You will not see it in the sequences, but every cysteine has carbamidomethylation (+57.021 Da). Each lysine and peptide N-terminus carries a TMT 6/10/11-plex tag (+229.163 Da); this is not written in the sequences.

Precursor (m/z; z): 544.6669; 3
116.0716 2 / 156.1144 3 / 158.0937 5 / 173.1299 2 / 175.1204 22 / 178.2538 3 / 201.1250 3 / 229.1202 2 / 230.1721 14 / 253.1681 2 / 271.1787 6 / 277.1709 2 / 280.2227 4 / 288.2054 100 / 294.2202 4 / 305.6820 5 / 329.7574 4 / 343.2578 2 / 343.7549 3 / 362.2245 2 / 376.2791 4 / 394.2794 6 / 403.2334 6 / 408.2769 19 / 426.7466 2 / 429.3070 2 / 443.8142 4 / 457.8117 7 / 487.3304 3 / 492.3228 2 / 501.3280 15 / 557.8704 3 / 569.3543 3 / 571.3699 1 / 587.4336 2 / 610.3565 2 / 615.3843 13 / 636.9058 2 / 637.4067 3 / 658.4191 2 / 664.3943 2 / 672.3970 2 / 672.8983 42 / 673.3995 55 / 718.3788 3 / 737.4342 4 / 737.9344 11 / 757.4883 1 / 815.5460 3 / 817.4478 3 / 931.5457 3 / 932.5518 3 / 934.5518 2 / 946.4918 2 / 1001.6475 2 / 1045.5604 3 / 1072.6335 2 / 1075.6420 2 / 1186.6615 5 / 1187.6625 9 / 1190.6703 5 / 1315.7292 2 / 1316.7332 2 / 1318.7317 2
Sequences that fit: {"KVEVSIDDIR": "99%"}
Modified residues: only the fixed ones | Formula: C66[13C]8H128N16[15N]2O22 | Monoisotopic mass: 1630.9660 Da | Precursor error: +7.9 ppm | Protein match: t-SNARE coiled-coil homology domain-containing protein (Dhaf_4211, B8FTX6) | Residues: 48-57 | Observed mass: 1630.979 Da | Stretches of unproven order: none
Labelled peaks: 158.0937 is y1-NH3; 173.1299 is int(SI-CO); 175.1204 is y1; 201.1250 is int(SI); 229.1202 is int(VE); 230.1721 is intact tag; 271.1787 is y2-NH3; 288.2054 is y2; 294.2202 is b1^2; 343.7549 is b2^2; 403.2334 is y3; 408.2769 is b3^2; 457.8117 is b4^2; 492.3228 is b5-H2O^2; 501.3280 is b5^2; 557.8704 is b6^2; 587.4336 is b1; 615.3843 is b7^2; 672.8983 is b8^2; 673.3995 is b8^2 13C; 718.3788 is y6; 815.5460 is b3; 817.4478 is y7; 946.4918 is y8; 1001.6475 is b5; 1045.5604 is y9

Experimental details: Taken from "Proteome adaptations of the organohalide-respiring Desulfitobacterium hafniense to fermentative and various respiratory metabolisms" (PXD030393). In terms of species, the sample is from Desulfitobacterium hafniense DCB-2. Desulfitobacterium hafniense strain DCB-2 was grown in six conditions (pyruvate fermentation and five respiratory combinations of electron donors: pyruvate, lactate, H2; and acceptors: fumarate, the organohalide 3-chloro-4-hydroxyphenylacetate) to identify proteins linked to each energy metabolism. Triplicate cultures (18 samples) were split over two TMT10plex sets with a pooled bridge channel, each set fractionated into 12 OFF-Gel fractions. Sample conditions: strain: DCB-2; material: cells; extract: OFF-Gel peptide fraction; fraction: 02. Digestion enzyme: trypsin. Instrument and fragmentation method: Orbitrap Fusion Lumos, HCD.